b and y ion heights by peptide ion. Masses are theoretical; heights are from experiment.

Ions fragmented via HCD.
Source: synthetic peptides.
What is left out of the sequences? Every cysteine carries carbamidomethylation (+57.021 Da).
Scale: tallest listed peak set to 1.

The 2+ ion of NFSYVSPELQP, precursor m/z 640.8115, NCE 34
116.071=1.000 y1
244.129=0.145 y2
262.119=0.507 b2
349.151=0.137 b3
357.213=0.127 y3
512.214=0.072 b4
583.309=0.096 y5
611.282=0.114 b5
698.314=0.092 b6
924.410=0.109 b8

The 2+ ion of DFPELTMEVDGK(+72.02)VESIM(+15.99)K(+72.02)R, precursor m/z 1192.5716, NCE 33
175.119=1.000 y1
522.270=0.301 y3
722.387=0.353 y5
950.498=0.308 y7
1207.635=0.581 y9
1322.662=0.345 y10
1550.773=0.371 y12

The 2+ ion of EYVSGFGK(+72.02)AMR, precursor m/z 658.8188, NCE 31
175.119=0.789 y1
293.113=0.824 b2
306.159=0.733 y2
377.197=0.269 y3
391.205=0.386 y6^2
463.232=0.175 y8^2
506.243=0.048 b9^2
536.235=0.196 b5
594.297=0.035 y10^2
634.334=0.443 y5
781.403=0.228 y6
838.424=0.630 y7
925.456=1.000 y8
1024.524=0.279 y9
1187.588=0.039 y10

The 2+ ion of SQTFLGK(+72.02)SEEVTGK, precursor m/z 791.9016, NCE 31
147.113=0.828 y1
204.134=0.420 y2
216.098=0.823 b2
305.182=0.731 y3
317.146=0.553 b3
404.250=0.067 y4
464.214=0.043 b4
577.298=0.046 b5
633.832=0.138 y11^2
684.356=0.074 y12^2
690.338=0.049 b12^2
749.368=0.436 y7
834.436=0.056 b7
921.468=0.036 b8
949.484=0.238 y8
1006.505=1.000 y9
1119.589=0.285 y10
1367.705=0.353 y12

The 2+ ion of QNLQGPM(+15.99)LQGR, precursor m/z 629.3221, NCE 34
175.119=0.562 y1
232.140=0.370 y2
243.109=0.498 b2
356.193=0.293 b3
359.189=0.168 y6^2
360.199=0.221 y3
387.700=0.043 y7^2
473.283=0.203 y4
620.318=0.415 y5
717.371=0.307 y6
774.393=1.000 y7
902.451=0.387 y8
1015.535=0.276 y9
1129.578=0.064 y10

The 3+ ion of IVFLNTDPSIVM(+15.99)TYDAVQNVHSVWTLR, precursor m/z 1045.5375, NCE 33
175.119=0.465 y1
213.160=1.000 b2
360.228=0.498 b3
575.330=0.238 y4
761.430=0.233 y6
898.489=0.300 y7
1111.601=0.159 y9
1239.659=0.181 y10

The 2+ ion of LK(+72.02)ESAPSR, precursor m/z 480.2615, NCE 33
175.119=0.105 y1
314.207=0.180 b2
359.204=0.192 y3
423.719=0.077 y7^2
430.241=0.083 y4
443.250=0.043 b3
517.273=0.470 y5
601.319=0.075 b5
646.315=1.000 y6
846.432=0.256 y7

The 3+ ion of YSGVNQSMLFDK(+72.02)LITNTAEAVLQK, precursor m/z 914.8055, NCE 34
147.113=0.256 y1
251.103=0.117 b2
275.171=0.217 y2
308.124=0.112 b3
388.255=0.514 y3
407.193=0.065 b4
487.324=0.246 y4
558.361=0.263 y5
649.294=0.103 b6
687.404=0.285 y6
736.326=0.130 b7
758.441=0.379 y7
859.488=0.374 y8
867.367=0.173 b8
973.531=0.410 y9
980.451=0.140 b9
1074.579=1.000 y10
1127.519=0.134 b10
1187.663=0.535 y11
1242.546=0.403 b11
1300.747=0.146 y12
1442.662=0.151 b12

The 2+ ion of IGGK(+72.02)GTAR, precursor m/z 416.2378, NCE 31
171.113=0.185 b2
175.119=0.066 y1
228.134=0.032 b3
246.156=0.030 y2
302.674=0.061 y5^2
329.182=0.010 b7^2
331.185=0.072 y6^2
347.204=0.033 y3
359.696=0.064 y7^2
404.225=0.364 y4
428.250=0.025 b4
485.272=0.003 b5
586.320=0.004 b6
604.341=0.054 y5
657.357=0.001 b7
661.363=0.307 y6
718.384=1.000 y7